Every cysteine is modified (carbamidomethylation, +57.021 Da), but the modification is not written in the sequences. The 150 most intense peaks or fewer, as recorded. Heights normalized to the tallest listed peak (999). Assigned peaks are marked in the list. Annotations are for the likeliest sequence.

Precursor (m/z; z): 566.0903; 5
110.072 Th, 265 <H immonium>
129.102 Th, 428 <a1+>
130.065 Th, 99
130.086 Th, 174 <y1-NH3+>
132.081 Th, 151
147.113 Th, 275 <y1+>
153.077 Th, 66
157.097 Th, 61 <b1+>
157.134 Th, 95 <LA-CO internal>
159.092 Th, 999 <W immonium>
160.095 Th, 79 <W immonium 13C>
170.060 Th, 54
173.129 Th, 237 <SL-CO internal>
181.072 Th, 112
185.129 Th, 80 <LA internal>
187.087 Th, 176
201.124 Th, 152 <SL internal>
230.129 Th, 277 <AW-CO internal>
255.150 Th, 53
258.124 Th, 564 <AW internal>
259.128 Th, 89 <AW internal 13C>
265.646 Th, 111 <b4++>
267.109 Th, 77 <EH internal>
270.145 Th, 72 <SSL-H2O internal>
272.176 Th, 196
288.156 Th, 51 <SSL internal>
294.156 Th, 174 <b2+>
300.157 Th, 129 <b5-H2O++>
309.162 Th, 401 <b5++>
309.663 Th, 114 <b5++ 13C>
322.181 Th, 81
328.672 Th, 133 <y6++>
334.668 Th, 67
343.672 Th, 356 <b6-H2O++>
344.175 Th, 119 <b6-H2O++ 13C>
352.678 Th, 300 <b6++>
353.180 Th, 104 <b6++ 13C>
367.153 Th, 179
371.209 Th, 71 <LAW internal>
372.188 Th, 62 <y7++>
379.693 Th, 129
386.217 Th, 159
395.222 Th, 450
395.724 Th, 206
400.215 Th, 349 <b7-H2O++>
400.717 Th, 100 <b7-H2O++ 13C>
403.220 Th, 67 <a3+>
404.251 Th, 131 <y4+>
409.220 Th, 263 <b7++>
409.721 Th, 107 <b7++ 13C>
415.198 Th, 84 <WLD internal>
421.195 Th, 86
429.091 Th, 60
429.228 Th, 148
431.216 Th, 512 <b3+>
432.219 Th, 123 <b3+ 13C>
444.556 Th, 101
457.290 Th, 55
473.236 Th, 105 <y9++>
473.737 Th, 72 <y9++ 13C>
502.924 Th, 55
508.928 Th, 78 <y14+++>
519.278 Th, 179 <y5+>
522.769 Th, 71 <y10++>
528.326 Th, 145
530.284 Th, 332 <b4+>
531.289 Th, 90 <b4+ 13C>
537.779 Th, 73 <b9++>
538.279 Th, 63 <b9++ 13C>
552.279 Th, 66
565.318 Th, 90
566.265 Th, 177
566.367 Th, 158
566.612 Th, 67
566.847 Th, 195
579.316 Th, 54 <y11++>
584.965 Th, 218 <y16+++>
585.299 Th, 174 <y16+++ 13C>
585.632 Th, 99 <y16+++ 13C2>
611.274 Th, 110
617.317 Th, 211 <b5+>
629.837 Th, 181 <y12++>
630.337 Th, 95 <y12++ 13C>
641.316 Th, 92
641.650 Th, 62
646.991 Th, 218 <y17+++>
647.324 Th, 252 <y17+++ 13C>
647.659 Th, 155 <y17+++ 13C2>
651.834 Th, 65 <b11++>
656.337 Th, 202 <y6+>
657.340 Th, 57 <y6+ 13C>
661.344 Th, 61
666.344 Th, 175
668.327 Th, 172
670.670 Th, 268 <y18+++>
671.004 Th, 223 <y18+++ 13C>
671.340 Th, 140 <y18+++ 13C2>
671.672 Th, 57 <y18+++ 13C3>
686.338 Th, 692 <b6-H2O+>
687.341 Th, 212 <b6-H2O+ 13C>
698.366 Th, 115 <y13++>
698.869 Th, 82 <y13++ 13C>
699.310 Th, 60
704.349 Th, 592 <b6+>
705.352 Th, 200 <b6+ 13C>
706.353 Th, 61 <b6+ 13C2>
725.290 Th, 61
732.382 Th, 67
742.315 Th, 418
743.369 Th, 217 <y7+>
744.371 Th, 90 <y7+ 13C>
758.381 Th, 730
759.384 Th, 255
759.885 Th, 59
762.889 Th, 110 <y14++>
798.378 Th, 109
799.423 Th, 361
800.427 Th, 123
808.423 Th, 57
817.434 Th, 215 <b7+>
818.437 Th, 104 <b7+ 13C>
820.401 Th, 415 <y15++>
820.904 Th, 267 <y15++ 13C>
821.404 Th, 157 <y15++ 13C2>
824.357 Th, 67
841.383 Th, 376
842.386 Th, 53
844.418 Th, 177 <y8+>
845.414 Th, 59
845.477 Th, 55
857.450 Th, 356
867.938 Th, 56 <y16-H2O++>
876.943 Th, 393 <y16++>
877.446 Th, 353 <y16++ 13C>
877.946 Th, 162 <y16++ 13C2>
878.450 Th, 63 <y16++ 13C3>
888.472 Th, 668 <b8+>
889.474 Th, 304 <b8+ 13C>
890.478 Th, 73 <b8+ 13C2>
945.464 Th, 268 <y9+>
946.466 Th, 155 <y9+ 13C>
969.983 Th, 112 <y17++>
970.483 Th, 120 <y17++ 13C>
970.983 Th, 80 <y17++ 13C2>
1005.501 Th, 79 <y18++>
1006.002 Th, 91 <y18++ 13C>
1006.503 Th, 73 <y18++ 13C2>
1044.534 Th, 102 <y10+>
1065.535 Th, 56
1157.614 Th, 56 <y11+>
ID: (carb)-LHHVSSLAWLDEHTLVTTSHDASVK, 0.99
Molecular formula: C124H192N36O40
Theoretical neutral mass: 2825.4097 Da
Precursor mass error: +1.9 ppm
Intensity explained: 71%
Organism: Homo sapiens
Precursor neutral mass: 2825.415 Da
Residues whose order the peaks leave open: A22-V24

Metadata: Source organism: Homo sapiens. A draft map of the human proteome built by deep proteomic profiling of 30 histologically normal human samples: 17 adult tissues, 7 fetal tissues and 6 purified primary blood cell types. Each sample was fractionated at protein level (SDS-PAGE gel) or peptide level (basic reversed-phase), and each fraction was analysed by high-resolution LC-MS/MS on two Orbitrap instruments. Sample conditions: clinical group: histologically normal; time: adult; material: CD4+ T cells; extract: basic reversed-phase peptide fractionation; method: basic reversed-phase fractionation, LTQ Orbitrap Velos; fraction: 13. Proteolytic enzyme: trypsin. Which fragmentation method? HCD.